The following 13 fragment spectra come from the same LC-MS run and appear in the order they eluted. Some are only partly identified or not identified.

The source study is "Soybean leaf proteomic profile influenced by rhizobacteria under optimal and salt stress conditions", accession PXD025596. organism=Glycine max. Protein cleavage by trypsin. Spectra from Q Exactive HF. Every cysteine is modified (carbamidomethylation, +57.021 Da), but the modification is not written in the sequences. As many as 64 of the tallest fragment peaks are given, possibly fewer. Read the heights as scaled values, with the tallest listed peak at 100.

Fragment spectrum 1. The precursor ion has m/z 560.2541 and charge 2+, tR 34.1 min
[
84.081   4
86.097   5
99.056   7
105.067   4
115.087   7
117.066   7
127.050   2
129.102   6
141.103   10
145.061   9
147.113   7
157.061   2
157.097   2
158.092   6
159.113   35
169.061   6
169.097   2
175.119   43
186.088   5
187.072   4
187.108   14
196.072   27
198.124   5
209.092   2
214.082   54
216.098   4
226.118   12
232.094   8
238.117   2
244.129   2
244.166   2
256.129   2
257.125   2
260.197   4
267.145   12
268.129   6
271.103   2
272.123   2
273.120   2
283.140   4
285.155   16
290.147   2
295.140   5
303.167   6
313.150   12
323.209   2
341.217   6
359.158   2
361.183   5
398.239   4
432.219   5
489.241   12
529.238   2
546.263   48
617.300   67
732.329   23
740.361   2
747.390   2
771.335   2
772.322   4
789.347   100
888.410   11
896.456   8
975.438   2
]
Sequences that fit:
1. GSSVGDAGGAADR [99%]
Fragment assignments: {"117.066": "a2+", "127.050": "b2-H2O+", "129.102": "internal-VG-CO", "145.061": "b2+", "157.097": "internal-VG", "158.092": "y1-NH3+", "159.113": "internal-SV-CO", "169.097": "internal-SV-H2O", "175.119": "y1+", "186.088": "internal-AGG", "187.072": "internal-DA", "187.108": "internal-SV", "214.082": "b3-H2O+", "226.118": "internal-SVG-H2O", "232.094": "b3+", "244.129": "internal-SVG", "257.125": "internal-AGGA", "272.123": "internal-VGD", "273.120": "y2-NH3+", "290.147": "y2+", "313.150": "b4-H2O+", "359.158": "internal-SVGD", "361.183": "y3+", "432.219": "y4+", "489.241": "y5+", "529.238": "y6-NH3+", "546.263": "y6+", "617.300": "y7+", "732.329": "y8+", "771.335": "y9-H2O+", "772.322": "y9-NH3+", "789.347": "y9+", "888.410": "y10+"}

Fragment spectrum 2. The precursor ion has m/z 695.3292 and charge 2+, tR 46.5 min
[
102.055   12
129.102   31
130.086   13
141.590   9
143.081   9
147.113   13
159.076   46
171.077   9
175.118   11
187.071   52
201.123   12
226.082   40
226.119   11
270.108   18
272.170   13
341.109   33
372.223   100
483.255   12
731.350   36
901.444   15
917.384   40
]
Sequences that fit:
1. DATSNGLTEEPQK [90%]
Fragment assignments: {"102.055": "imm. E", "129.102": "y1-H2O+", "130.086": "y1-NH3+", "147.113": "y1+", "159.076": "a2+", "187.071": "b2+", "226.119": "internal-PQ", "270.108": "b3-H2O+", "372.223": "y3+", "483.255": "y4-H2O+", "731.350": "y6+"}

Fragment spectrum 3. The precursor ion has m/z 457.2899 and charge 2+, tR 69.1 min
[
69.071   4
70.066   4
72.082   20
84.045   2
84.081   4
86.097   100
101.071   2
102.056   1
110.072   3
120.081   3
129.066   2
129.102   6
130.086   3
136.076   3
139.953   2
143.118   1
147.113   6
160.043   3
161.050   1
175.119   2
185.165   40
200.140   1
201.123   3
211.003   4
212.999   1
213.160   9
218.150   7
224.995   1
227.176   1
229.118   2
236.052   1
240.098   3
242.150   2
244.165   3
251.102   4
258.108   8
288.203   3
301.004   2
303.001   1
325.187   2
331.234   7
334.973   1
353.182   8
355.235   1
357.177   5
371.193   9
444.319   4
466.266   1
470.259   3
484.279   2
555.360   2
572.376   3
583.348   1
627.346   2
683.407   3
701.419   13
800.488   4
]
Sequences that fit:
1. IVEQLLAK [99%]
Fragment assignments: {"72.082": "imm. V", "84.045": "imm. E-H2O", "84.081": "imm. K-NH3", "86.097": "imm. L/I", "101.071": "imm. Q", "102.056": "imm. E", "129.102": "y1-H2O+", "130.086": "y1-NH3+", "147.113": "y1+", "185.165": "a2+", "200.140": "y2-H2O+", "201.123": "y2-NH3+", "213.160": "b2+", "218.150": "y2+", "227.176": "internal-LL", "229.118": "internal-VE", "240.098": "internal-EQ-H2O", "242.150": "internal-QL", "258.108": "internal-EQ", "331.234": "y3+", "353.182": "internal-EQL-H2O", "355.235": "internal-QLL", "357.177": "internal-VEQ", "371.193": "internal-EQL", "444.319": "y4+", "470.259": "b4+", "484.279": "internal-EQLL", "572.376": "y5+", "583.348": "b5+", "683.407": "y6-H2O+", "701.419": "y6+", "800.488": "y7+"}

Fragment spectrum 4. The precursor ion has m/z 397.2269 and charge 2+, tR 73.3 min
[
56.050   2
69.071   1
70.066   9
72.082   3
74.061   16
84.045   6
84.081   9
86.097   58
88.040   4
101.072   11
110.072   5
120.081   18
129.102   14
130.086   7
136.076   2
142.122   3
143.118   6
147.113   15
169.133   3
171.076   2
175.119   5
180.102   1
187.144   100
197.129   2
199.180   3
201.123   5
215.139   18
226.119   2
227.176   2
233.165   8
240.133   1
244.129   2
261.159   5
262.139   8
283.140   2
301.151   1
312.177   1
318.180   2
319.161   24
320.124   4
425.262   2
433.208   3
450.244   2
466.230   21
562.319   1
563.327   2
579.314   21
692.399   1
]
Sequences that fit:
1. TLLFGDK [99%]
Fragment assignments: {"74.061": "a1+", "84.081": "imm. K-NH3", "86.097": "imm. L/I", "88.040": "imm. D", "120.081": "imm. F", "129.102": "y1-H2O+", "130.086": "y1-NH3+", "147.113": "y1+", "187.144": "a2+", "197.129": "b2-H2O+", "199.180": "internal-LL-CO", "215.139": "b2+", "227.176": "internal-LL", "233.165": "internal-LF-CO", "244.129": "y2-H2O+", "261.159": "internal-LF", "262.139": "y2+", "301.151": "y3-H2O+", "318.180": "internal-LFG", "319.161": "y3+", "320.124": "internal-FGD", "433.208": "internal-LFGD", "466.230": "y4+", "579.314": "y5+", "692.399": "y6+"}

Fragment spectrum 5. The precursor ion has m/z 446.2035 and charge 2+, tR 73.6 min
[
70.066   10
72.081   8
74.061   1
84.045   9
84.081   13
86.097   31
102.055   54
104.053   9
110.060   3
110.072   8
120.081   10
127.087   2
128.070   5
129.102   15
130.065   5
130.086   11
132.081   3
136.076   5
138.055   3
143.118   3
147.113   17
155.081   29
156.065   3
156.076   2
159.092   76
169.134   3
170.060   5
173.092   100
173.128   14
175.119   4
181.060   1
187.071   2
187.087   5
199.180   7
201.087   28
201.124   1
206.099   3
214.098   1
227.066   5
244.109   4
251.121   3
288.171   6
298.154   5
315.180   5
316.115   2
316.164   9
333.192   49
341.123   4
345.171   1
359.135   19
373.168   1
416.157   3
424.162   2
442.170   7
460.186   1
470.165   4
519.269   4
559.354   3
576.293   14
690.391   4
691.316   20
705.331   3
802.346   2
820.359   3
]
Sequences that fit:
1. AEDGWWK [99%]
Fragment assignments: {"84.045": "imm. E-H2O", "84.081": "imm. K-NH3", "102.055": "imm. E", "129.102": "y1-H2O+", "130.086": "y1-NH3+", "147.113": "y1+", "159.092": "imm. W", "173.092": "a2+", "201.087": "b2+", "244.109": "internal-GW", "315.180": "y2-H2O+", "316.115": "b3+", "316.164": "y2-NH3+", "333.192": "y2+", "345.171": "internal-WW-CO", "359.135": "internal-DGW", "373.168": "internal-WW", "519.269": "y3+", "576.293": "y4+", "691.316": "y5+", "802.346": "y6-H2O+", "820.359": "y6+"}

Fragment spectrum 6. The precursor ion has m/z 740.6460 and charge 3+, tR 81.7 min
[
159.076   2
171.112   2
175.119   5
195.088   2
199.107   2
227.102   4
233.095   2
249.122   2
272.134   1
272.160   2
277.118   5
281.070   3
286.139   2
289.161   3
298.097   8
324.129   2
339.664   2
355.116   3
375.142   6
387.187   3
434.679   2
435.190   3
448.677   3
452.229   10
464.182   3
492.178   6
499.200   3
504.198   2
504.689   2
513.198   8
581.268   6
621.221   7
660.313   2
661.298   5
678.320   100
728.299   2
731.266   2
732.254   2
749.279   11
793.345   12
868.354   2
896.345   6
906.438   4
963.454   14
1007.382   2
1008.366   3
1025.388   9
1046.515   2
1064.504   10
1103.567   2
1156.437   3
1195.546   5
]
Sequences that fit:
1. CHGHEQFEMTGLDPEYNR [99%]
Fragment assignments: {"159.076": "internal-TG", "171.112": "internal-GL", "175.119": "y1+", "195.088": "internal-HG", "199.107": "internal-PE-CO", "227.102": "internal-PE", "233.095": "internal-MT", "249.122": "internal-FE-CO", "272.134": "y2-NH3+", "272.160": "internal-TGL", "277.118": "internal-FE", "286.139": "internal-GLD", "289.161": "y2+", "298.097": "b2+", "324.129": "internal-GHE", "339.664": "y5++", "355.116": "b3+", "375.142": "b6++", "387.187": "internal-TGLD", "448.677": "b7++", "452.229": "y3+", "464.182": "a4+", "492.178": "b4+", "504.198": "b8-H2O++", "504.689": "b8-NH3++", "513.198": "b8++", "581.268": "y4+", "621.221": "b5+", "660.313": "y5-H2O+", "661.298": "y5-NH3+", "678.320": "y5+", "731.266": "b6-H2O+", "732.254": "b6-NH3+", "749.279": "b6+", "793.345": "y6+", "868.354": "a7+", "896.345": "b7+", "906.438": "y7+", "963.454": "y8+", "1007.382": "b8-H2O+", "1008.366": "b8-NH3+", "1025.388": "b8+", "1064.504": "y9+", "1156.437": "b9+", "1195.546": "y10+"}

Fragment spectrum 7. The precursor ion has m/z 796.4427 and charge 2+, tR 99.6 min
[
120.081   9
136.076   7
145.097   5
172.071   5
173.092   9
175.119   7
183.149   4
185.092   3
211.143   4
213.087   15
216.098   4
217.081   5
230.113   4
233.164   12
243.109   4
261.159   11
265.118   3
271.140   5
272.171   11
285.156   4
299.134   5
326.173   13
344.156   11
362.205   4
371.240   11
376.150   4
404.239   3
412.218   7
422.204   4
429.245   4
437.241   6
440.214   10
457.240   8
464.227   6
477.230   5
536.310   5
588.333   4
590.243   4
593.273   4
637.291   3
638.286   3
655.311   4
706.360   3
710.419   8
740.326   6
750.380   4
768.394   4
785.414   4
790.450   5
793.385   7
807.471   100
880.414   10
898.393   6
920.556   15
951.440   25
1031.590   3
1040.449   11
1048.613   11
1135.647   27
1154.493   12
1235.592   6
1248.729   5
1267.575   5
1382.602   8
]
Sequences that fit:
1. TAGNLSQLPPLEVPR [99%]
Fragment assignments: {"145.097": "a2+", "172.071": "internal-GN", "173.092": "b2+", "175.119": "y1+", "183.149": "internal-LP-CO", "211.143": "internal-LP", "216.098": "internal-SQ", "230.113": "b3+", "243.109": "internal-AGN", "272.171": "y2+", "285.156": "internal-GNL", "326.173": "internal-EVP", "344.156": "b4+", "371.240": "y3+", "404.239": "y7++", "429.245": "a5+", "437.241": "internal-PPLE", "440.214": "b5-NH3+", "457.240": "b5+", "536.310": "internal-PPLEV", "710.419": "y6+", "768.394": "b8-NH3+", "785.414": "b8+", "790.450": "y7-NH3+", "807.471": "y7+", "920.556": "y8+", "1031.590": "y9-NH3+", "1048.613": "y9+", "1135.647": "y10+", "1248.729": "y11+"}

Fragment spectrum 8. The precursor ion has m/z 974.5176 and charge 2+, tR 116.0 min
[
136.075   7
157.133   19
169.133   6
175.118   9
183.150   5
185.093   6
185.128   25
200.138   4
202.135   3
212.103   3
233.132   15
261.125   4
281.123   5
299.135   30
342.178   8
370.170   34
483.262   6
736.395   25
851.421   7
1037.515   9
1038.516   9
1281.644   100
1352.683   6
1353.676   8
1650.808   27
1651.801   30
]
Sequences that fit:
1. AILPSNAPFSVDSVFVER [90%]
Fragment assignments: {"157.133": "a2+", "175.118": "y1+", "185.093": "internal-PS", "185.128": "b2+", "281.123": "internal-PSN-H2O", "299.135": "internal-PSN", "370.170": "internal-PSNA", "736.395": "y6+", "851.421": "y7+", "1037.515": "y9+", "1038.516": "y9+ isotope", "1281.644": "y11+", "1352.683": "y12+", "1353.676": "y12+ isotope", "1650.808": "y15+", "1651.801": "y15+ isotope"}

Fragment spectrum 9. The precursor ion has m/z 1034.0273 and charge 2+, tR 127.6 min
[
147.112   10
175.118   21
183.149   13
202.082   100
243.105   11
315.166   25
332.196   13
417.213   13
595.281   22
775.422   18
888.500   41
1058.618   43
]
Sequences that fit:
1. SNLFDGNNFGILTVEDLAK [90%]
Fragment assignments: {"147.112": "y1+", "202.082": "b2+", "315.166": "b3+", "775.422": "y7+", "888.500": "y8+", "1058.618": "y10+"}

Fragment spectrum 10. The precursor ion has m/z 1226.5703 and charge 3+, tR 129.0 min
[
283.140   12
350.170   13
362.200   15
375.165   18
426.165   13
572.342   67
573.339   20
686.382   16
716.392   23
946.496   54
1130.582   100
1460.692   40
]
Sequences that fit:
1. SVYFDLEDLGNTTGQWDLYGSDAPSPYNPLQSK [60%]
2. something else [40%]
Fragment assignments: {"350.170": "b3+", "362.200": "y3+", "375.165": "internal-PYN", "426.165": "internal-YFD", "572.342": "y5+", "686.382": "y6+", "946.496": "y8+", "1130.582": "y10+", "1460.692": "y14+"}

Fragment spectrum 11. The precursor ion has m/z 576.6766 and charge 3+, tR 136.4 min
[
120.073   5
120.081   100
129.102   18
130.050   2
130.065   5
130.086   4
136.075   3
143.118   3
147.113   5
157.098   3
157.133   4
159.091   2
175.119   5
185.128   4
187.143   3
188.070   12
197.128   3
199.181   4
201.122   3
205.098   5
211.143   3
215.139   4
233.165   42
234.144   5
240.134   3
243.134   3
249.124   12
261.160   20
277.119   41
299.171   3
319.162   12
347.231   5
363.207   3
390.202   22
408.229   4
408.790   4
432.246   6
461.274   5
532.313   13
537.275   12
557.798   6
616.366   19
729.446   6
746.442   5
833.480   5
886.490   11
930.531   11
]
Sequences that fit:
1. KTILSVEDIIALIGDK [90%]
Fragment assignments: {"129.102": "y1-H2O+", "130.086": "y1-NH3+", "147.113": "y1+", "319.162": "y3+", "432.246": "y4+", "616.366": "y6+", "729.446": "y7+", "886.490": "b8+"}
Probable co-eluting peptide: FIFEIFPSTLANLSK (3+, m/z 576.32): y2+ 234.144, b2+ 261.160, y3+ 347.231, b3+ 408.229, y4+ 461.274, y5+ 532.313, b4+ 537.275, y7+ 746.442, y9+ 930.531

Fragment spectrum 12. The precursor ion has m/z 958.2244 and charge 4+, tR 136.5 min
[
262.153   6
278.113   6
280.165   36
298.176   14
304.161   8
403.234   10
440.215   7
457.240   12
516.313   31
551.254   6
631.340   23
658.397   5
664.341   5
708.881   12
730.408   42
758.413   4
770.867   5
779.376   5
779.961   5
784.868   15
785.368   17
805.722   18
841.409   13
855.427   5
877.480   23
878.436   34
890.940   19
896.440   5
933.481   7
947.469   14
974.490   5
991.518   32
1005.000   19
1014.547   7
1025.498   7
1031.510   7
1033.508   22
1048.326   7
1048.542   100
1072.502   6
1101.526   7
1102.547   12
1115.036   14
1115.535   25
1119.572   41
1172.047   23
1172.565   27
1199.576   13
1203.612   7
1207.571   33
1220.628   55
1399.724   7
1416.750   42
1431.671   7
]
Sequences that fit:
1. VKDNPNLDECVFHIVLDGYNAPVTAGNFVDLVER [99%]
Fragment assignments: {"278.113": "internal-YN", "280.165": "internal-PVT-H2O", "298.176": "internal-PVT", "304.161": "y2+", "403.234": "y3+", "440.215": "b4-NH3+", "457.240": "b4+", "516.313": "y4+", "631.340": "y5+", "708.881": "y13++", "730.408": "y6+", "784.868": "b13++", "785.368": "b13++ isotope", "841.409": "b14++", "877.480": "y7+", "878.436": "b8-H2O+", "890.940": "b15++", "896.440": "b8+", "947.469": "b16++", "974.490": "y8-NH3+", "991.518": "y8+", "1005.000": "b17++", "1025.498": "b9+", "1031.510": "y9-NH3+", "1033.508": "b18++", "1048.542": "y9+", "1102.547": "y10-NH3+", "1115.036": "b19++", "1115.535": "b19++ isotope", "1119.572": "y10+", "1172.047": "b20++", "1203.612": "y11-NH3+", "1207.571": "b21++", "1220.628": "y11+", "1399.724": "y13-NH3+", "1416.750": "y13+", "1431.671": "b12+"}

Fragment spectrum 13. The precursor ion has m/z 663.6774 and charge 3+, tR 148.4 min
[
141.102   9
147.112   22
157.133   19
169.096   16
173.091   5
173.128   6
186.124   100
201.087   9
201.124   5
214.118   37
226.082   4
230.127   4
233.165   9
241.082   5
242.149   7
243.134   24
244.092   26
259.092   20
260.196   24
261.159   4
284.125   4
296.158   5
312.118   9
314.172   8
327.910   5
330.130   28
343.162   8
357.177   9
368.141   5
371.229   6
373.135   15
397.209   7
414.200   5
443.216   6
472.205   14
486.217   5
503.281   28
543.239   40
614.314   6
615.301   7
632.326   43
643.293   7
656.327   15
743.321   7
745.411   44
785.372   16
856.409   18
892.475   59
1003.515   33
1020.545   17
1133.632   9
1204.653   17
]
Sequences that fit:
1. NVEEAIEALQFLENEIK [99%]
Fragment assignments: {"147.112": "y1+", "173.091": "internal-EA-CO", "186.124": "a2+", "201.087": "internal-EA", "214.118": "b2+", "226.082": "internal-EN-H2O", "233.165": "internal-FL-CO", "241.082": "internal-EE-H2O", "242.149": "internal-LQ", "243.134": "internal-IE", "244.092": "internal-EN", "259.092": "internal-EE", "260.196": "y2+", "261.159": "internal-FL", "312.118": "internal-EEA-H2O", "314.172": "internal-EAI", "330.130": "internal-EEA", "343.162": "b3+", "357.177": "internal-LEN", "371.229": "y3-H2O+", "373.135": "internal-ENE", "443.216": "internal-EEAI", "472.205": "b4+", "486.217": "internal-LENE", "503.281": "y4+", "543.239": "b5+", "614.314": "y5-H2O+", "615.301": "y5-NH3+", "632.326": "y5+", "656.327": "b6+", "745.411": "y6+", "785.372": "b7+", "856.409": "b8+", "892.475": "y7+", "1003.515": "y8-NH3+", "1020.545": "y8+", "1133.632": "y9+", "1204.653": "y10+"}